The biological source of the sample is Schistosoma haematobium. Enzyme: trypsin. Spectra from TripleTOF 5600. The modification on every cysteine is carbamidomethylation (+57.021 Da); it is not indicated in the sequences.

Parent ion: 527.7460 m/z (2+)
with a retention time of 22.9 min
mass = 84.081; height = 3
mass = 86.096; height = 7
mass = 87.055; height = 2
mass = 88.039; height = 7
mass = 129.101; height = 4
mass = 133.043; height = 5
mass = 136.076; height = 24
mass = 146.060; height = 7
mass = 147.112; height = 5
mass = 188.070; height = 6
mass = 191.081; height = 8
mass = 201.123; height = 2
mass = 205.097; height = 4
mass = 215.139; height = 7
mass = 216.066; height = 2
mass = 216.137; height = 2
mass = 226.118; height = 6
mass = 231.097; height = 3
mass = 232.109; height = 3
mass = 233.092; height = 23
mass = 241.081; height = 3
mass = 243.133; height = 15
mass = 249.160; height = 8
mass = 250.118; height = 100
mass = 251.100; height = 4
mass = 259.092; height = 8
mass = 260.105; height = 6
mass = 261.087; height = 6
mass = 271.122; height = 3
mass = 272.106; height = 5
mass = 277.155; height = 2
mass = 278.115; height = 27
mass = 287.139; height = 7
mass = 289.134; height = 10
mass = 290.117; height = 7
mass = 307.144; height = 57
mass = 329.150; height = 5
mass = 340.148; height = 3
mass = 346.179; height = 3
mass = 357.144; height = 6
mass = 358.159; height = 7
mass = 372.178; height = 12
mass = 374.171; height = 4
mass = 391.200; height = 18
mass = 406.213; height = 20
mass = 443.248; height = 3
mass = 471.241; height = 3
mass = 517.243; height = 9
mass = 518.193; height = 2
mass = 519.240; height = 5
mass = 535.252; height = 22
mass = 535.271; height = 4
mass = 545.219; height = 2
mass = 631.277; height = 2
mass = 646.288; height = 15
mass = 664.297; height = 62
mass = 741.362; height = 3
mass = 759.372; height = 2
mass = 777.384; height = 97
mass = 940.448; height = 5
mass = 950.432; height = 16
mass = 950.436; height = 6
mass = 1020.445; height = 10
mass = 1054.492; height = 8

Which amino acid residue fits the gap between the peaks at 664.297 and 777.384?
For a gap of 113.087, the match is leucine or isoleucine (L/I), with residue mass 113.084.

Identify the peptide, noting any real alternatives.
#1 NYLEEVCK (99%)

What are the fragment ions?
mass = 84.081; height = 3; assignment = immonium K-NH3
mass = 86.096; height = 7; assignment = immonium L/I
mass = 87.055; height = 2; assignment = a1+
mass = 88.039; height = 7; assignment = ?
mass = 129.101; height = 4; assignment = y1-H2O+
mass = 133.043; height = 5; assignment = immonium C(cam)
mass = 136.076; height = 24; assignment = immonium Y
mass = 146.060; height = 7; assignment = ?
mass = 147.112; height = 5; assignment = y1+
mass = 188.070; height = 6; assignment = ?
mass = 191.081; height = 8; assignment = ?
mass = 201.123; height = 2; assignment = ?
mass = 205.097; height = 4; assignment = ?
mass = 215.139; height = 7; assignment = internal LE-CO
mass = 216.066; height = 2; assignment = ?
mass = 216.137; height = 2; assignment = ?
mass = 226.118; height = 6; assignment = ?
mass = 231.097; height = 3; assignment = internal EE-CO
mass = 232.109; height = 3; assignment = ?
mass = 233.092; height = 23; assignment = ?
mass = 241.081; height = 3; assignment = internal EE-H2O
mass = 243.133; height = 15; assignment = internal LE
mass = 249.160; height = 8; assignment = internal YL-CO
mass = 250.118; height = 100; assignment = a2+
mass = 251.100; height = 4; assignment = ?
mass = 259.092; height = 8; assignment = internal EE
mass = 260.105; height = 6; assignment = b2-H2O+
mass = 261.087; height = 6; assignment = b2-NH3+
mass = 271.122; height = 3; assignment = ?
mass = 272.106; height = 5; assignment = ?
mass = 277.155; height = 2; assignment = internal YL
mass = 278.115; height = 27; assignment = b2+
mass = 287.139; height = 7; assignment = ?
mass = 289.134; height = 10; assignment = y2-H2O+
mass = 290.117; height = 7; assignment = y2-NH3+
mass = 307.144; height = 57; assignment = y2+
mass = 329.150; height = 5; assignment = ?
mass = 340.148; height = 3; assignment = internal EEV-H2O
mass = 346.179; height = 3; assignment = ?
mass = 357.144; height = 6; assignment = ?
mass = 358.159; height = 7; assignment = internal EEV
mass = 372.178; height = 12; assignment = internal LEE
mass = 374.171; height = 4; assignment = b3-NH3+
mass = 391.200; height = 18; assignment = b3+
mass = 406.213; height = 20; assignment = y3+
mass = 443.248; height = 3; assignment = ?
mass = 471.241; height = 3; assignment = internal LEEV
mass = 517.243; height = 9; assignment = y4-H2O+
mass = 518.193; height = 2; assignment = internal EEVC
mass = 519.240; height = 5; assignment = parent-NH3++
mass = 535.252; height = 22; assignment = y4+
mass = 535.271; height = 4; assignment = ?
mass = 545.219; height = 2; assignment = ?
mass = 631.277; height = 2; assignment = b5-H2O+
mass = 646.288; height = 15; assignment = y5-H2O+
mass = 664.297; height = 62; assignment = y5+
mass = 741.362; height = 3; assignment = ?
mass = 759.372; height = 2; assignment = y6-H2O+
mass = 777.384; height = 97; assignment = y6+
mass = 940.448; height = 5; assignment = y7+
mass = 950.432; height = 16; assignment = ?
mass = 950.436; height = 6; assignment = ?
mass = 1020.445; height = 10; assignment = ?
mass = 1054.492; height = 8; assignment = parent+

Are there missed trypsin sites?
Count: 0.